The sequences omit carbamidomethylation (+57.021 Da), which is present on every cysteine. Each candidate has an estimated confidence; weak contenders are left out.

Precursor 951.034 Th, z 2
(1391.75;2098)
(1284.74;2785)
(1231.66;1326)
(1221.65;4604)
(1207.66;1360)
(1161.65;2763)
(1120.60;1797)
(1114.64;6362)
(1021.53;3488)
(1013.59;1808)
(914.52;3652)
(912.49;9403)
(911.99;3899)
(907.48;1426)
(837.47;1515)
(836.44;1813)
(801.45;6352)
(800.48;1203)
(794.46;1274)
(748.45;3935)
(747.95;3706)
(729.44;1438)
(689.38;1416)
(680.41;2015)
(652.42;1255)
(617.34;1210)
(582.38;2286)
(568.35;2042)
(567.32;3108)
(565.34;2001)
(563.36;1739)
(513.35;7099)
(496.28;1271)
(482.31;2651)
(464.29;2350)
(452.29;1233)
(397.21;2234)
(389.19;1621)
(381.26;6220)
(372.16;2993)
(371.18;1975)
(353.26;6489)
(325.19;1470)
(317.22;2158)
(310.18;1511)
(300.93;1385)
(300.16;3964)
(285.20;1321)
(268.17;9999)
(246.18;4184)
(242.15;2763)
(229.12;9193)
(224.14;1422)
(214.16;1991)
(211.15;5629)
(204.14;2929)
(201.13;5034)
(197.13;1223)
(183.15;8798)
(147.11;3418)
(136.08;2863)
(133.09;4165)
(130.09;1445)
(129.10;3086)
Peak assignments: 147.11 y(1) +K; 246.18 y(2) +V; 689.38 y(6); 836.44 y(7) +F; 907.48 y(8) +A; 1021.53 y(9) +N; 1120.60 y(10) +V; 1221.65 y(11) +T; 1391.75 y(13) +GI; 801.45 y(15)++ +PL; 229.12 b(2) +DL; 300.16 b(3) +A; 397.21 b(4) +P; 567.32 b(6) +LG; 680.41 b(7) +I; 129.10 y(1)-H2O; 130.09 y(1)-NH3; 201.13 a(2); 652.42 a(7); 268.17 int PLG; 381.26 int PLGI; 482.31 int PLGIT
Top candidate: DLAPLGITVNAFCP[Oxidation]GIVK [0.35]

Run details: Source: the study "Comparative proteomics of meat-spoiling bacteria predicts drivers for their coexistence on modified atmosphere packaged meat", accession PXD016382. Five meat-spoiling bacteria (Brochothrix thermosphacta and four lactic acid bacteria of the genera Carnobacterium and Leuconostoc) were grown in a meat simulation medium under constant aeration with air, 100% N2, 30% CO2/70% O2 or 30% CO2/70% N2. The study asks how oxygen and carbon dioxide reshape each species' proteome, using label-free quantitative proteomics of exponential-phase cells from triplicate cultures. Sample conditions: material: bacterial cells; medium: meat simulation medium; time: exponential growth phase. Cleavage enzyme: trypsin. Fragmentation: HCD; instrument: Q Exactive HF-X.